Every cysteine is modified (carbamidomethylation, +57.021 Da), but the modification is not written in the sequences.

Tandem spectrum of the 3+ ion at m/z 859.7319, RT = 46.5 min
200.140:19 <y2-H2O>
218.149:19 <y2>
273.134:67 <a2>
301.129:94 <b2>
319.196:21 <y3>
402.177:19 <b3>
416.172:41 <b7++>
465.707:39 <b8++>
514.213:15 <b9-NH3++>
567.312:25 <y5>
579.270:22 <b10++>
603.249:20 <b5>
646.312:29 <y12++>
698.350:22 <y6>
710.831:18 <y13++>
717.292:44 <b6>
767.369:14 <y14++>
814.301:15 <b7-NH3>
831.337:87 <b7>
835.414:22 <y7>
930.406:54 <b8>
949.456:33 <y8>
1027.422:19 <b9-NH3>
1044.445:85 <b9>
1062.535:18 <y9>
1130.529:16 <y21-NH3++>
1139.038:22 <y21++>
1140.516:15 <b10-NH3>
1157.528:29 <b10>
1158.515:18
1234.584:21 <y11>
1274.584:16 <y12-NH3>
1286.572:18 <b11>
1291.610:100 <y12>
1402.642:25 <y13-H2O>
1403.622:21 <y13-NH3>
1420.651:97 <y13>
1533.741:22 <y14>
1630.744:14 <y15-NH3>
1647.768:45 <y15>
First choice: HYTSNNNVNIEGGDINHMTFTAK [99%]
Modifications: none
Chemical formula: C109H165N33O38S
Precursor error: +1.0 ppm
Share of listed intensity explained: 99%
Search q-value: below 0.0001
Species: Nasonia vitripennis
Measured neutral mass: 2576.174 Da
Residues whose order the peaks leave open: H1-Y2, S4-N5, G13-D14, T19-F20, A22-K23

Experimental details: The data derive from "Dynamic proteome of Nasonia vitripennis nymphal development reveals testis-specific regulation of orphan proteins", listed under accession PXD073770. Biological source: Nasonia vitripennis. Protease used: trypsin. Spectrometer: Q Exactive HF.